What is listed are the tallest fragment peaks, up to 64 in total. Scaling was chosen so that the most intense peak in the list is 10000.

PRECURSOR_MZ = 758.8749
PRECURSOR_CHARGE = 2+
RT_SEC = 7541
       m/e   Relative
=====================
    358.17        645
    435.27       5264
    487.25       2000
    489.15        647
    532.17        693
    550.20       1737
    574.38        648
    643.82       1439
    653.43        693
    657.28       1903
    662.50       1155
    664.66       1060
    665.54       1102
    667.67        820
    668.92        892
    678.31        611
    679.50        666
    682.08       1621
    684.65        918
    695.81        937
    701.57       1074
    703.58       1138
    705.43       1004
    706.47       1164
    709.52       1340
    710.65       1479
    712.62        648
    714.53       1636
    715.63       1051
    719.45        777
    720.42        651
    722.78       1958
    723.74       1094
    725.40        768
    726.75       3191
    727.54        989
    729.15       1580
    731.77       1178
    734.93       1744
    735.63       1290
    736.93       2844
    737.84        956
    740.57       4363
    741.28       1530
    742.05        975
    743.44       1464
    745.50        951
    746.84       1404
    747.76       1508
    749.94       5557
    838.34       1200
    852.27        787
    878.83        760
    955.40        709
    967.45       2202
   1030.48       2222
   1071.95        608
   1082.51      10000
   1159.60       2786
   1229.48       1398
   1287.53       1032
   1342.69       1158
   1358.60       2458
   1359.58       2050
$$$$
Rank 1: [+229.1629]-QESYTEDFIR
Confidence: firm
Elemental formula: C64[13C]4H102N15[15N]O23
Monoisotopic mass: 1515.7408 Da
Error: -3.7 ppm
Share of listed intensity explained: 38%
Cleavages seen: 8 of 9
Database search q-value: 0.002
Source protein: Small ribosomal subunit protein uS9m (Mrps9, A6INQ7)
Measured neutral mass: 1515.735 Da
Ion assignments: 1082.51: b7, 749.94: parent-H2O 2+, 435.27: y3, 1159.60: y9, 1030.48: y8, 967.45: b6, 487.25: b2, 550.20: y4, 1229.48: b8, 838.34: b5, 1342.69: b9, 719.45: b4-H2O, 532.17: y4-H2O, 679.50: y5, 574.38: b3, 358.17: b1

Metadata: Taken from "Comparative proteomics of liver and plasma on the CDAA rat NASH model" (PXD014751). Sample: Rattus norvegicus. Experimental condition: strain: Han Wistar (RjHan:WI); time: 12 weeks on diet; diet: CDAA and CSAA animals mixed in one TMT plex. Proteins were proteolysed with trypsin. Which instrument and fragmentation? Orbitrap Fusion Lumos and CID. Fragment masses are of low resolution, good to about 0.5 m/z.